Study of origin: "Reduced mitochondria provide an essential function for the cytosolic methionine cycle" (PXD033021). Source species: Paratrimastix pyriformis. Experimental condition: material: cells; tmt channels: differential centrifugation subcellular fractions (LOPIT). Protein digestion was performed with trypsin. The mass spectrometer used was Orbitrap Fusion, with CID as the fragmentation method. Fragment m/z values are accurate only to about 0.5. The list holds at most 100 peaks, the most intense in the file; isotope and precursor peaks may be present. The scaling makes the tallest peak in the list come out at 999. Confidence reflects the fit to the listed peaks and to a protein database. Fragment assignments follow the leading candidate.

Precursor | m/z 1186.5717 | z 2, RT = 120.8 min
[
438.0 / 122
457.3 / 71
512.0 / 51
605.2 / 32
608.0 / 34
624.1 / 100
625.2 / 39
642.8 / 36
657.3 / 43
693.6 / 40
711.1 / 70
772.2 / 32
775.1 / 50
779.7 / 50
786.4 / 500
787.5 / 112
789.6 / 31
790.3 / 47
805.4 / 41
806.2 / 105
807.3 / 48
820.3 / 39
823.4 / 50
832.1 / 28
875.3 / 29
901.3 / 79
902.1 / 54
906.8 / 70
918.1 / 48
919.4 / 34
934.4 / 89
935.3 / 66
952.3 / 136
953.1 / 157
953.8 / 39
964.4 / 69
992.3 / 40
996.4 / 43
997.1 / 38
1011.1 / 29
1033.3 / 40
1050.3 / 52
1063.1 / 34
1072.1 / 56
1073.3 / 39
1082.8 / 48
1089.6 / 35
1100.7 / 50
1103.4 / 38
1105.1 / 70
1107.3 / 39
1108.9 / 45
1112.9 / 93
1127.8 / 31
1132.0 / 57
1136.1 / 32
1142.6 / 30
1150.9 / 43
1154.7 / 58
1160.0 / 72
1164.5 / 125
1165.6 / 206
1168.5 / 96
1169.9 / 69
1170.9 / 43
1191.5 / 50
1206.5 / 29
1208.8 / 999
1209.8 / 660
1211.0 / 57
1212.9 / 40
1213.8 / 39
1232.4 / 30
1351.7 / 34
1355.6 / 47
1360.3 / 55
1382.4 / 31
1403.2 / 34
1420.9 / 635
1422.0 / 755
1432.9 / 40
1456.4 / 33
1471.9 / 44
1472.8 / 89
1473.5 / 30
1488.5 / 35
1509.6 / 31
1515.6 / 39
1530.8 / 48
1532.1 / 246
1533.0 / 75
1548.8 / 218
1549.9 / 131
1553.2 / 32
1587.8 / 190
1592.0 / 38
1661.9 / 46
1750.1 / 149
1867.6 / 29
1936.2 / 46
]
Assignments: 786.4 [y7], 901.3 [y8 +D], 1208.8 [y11 +PPI], 1420.9 [y13 +PD], 1548.8 [y14 +Q], 1661.9 [y15 +I], 438.0 [b3 +NC[+57.0215]Y], 624.1 [b4 +W], 711.1 [b5 +S], 952.3 [b7 +IQ], 1164.5 [b9 +PD], 1191.5 [y11-NH3], 1530.8 [y14-H2O], 806.2 [b6-H2O], 934.4 [b7-H2O], 625.2 [b4 iso1], 787.5 [y7 iso1], 1209.8 [y11 iso1], 1549.9 [y14 iso1]
Best candidate: NC[+57.0215]YWSIQPDPPIDPATQTIR
How sure: 90%
Modified residues: carbamidomethylation on C2; Chemical formula: C105H158N28O33S; Theoretical neutral mass: 2371.1267 Da; Precursor error: +0.9 ppm; Share of listed intensity explained: 45%; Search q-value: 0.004; Taxon: Paratrimastix pyriformis; Observed mass: 2371.129 Da; Order taken from the database: N1-Y3, P8-D9, P10-I12, P14-R20